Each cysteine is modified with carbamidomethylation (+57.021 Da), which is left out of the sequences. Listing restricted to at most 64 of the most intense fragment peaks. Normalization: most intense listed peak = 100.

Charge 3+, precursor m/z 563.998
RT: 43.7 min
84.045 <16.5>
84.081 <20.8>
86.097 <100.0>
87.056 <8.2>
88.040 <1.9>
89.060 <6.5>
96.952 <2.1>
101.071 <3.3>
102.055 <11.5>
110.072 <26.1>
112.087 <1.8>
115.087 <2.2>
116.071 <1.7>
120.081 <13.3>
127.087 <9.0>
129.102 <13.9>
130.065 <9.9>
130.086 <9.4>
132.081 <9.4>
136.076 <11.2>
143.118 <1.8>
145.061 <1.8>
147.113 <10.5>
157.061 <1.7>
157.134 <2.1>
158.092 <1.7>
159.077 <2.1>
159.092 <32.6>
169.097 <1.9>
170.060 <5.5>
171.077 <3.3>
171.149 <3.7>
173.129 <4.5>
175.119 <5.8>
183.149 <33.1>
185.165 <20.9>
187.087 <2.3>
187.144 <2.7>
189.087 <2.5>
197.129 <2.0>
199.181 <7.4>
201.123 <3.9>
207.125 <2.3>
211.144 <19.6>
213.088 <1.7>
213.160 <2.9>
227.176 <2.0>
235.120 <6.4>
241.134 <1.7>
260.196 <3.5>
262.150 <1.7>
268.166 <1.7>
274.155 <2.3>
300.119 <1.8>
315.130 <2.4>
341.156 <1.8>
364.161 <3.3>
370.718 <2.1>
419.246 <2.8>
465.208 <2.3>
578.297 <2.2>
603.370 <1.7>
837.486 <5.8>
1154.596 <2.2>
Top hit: VIPLISTEPHETLLK
Match probability: 0.99
Mods: none
Bonds covered: 8 of 14
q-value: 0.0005
Labelled peaks:
84.05	E-H2O immonium
84.08	K-NH3 immonium
86.10	L/I immonium
102.06	E immonium
110.07	H immonium
129.10	y_1-H2O
130.09	y_1-NH3
147.11	y_1
185.17	a_2
187.14	y_3++
213.16	b_2
260.20	y_2
364.16	EPH internal
370.72	y_6++
419.25	y_7++
465.21	TEPH internal
578.30	PHETL internal
603.37	y_5
837.49	y_7
1154.60	y_10

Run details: The digesting enzyme was trypsin. The experiment used HCD for fragmentation.